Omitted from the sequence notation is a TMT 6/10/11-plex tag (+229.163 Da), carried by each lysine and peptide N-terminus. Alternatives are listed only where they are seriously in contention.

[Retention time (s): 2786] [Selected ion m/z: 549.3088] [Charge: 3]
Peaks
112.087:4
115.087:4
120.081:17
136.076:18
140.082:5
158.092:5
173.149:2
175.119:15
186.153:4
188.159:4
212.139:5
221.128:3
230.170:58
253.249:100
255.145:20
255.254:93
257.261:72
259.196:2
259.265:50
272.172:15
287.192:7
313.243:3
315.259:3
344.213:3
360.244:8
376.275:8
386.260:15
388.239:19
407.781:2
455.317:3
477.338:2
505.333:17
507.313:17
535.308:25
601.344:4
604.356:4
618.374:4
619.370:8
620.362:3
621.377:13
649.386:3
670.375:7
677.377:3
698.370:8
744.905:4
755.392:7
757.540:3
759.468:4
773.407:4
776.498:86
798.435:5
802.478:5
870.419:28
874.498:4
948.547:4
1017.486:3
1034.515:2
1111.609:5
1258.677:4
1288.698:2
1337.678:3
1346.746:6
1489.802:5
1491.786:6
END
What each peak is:
| m/z | ion |
|---|---|
| 175.119 | y1 |
| 272.172 | y2 |
| 776.498 | y4 |
| 948.547 | y6 |
| 1111.609 | y7 |
| 1258.677 | y8 |
| 287.192 | b1 |
| 388.239 | b2 |
| 535.308 | b3 |
| 698.370 | b4 |
| 755.392 | b5 |
| 870.419 | b6 |
| 1017.486 | b7 |
| 158.092 | y1-NH3 |
| 255.145 | y2-NH3 |
| 759.468 | y4-NH3 |
| 874.498 | y5-NH3 |
| 259.196 | a1 |
| 360.244 | a2 |
| 507.313 | a3 |
| 670.375 | a4 |
| 620.362 | internal N(+0.98)FK |
| 677.377 | internal GN(+0.98)FK |
| 112.087 | R-NH3 immonium |
| 120.081 | F immonium |
| 136.076 | Y immonium |
| 230.170 | tag ion |
Plausible peptides:
1. GTFYGN(+0.98)FKPR: 99%
Mods: deamidation on N6 | Calculated monoisotopic mass: 1644.9030 Da | Matched intensity: 45% | Backbone bonds with an ion: 9 of 9 | Source protein: Alcohol dehydrogenase 1 (KIW84_052486, A0A9D5AHH6) | Residues: 321-330 | Measured neutral mass: 1644.905 Da | Residues the ladder does not order: none

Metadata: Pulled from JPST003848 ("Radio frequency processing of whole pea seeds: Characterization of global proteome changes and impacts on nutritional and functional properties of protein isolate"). Sample from Lathyrus oleraceus subsp. oleraceus. Conditions of this sample: material: seed protein isolate. Enzymatic digestion was performed using trypsin. The measurements were made on Q Exactive.